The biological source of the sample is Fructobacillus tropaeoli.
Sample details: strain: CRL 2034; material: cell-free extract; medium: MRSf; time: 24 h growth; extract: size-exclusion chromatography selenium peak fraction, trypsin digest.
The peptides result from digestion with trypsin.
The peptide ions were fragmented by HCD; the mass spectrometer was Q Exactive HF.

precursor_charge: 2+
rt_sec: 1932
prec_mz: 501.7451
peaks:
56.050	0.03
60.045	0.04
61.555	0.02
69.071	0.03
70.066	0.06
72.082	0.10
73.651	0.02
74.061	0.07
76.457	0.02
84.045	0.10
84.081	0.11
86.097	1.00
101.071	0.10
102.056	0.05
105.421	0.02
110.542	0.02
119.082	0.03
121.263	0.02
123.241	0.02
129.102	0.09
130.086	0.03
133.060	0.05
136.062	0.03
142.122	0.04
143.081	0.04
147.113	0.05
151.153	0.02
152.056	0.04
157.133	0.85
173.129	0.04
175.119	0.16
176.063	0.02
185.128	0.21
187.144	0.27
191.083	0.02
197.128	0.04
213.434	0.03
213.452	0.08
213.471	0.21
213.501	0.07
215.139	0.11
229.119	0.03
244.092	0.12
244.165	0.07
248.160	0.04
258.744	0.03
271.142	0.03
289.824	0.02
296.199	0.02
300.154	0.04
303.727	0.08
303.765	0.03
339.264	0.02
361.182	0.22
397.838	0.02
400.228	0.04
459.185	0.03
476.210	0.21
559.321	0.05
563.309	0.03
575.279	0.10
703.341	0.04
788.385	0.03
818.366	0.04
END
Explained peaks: 72.082 = V immonium, 84.045 = Q-NH3 immonium, 86.097 = L/I immonium, 101.071 = Q immonium, 157.133 = a2, 175.119 = y1, 185.128 = b2, 229.119 = internal ID, 244.092 = internal DQ, 300.154 = b3, 361.182 = y3, 459.185 = y4-NH3, 476.210 = y4, 575.279 = y5, 703.341 = y6, 818.366 = y7
Suggested sequence: AIDQVN(+0.98)ADR
Probability correct: 99%
Runners-up: none found
Modifications: deamidation on N6 | Precursor error: -2.1 ppm | Matched intensity: 59% | Protein's organism: Fructobacillus tropaeoli | Measured neutral mass: 1001.476 Da | Residues the ladder does not order: A1-I2, A7-D8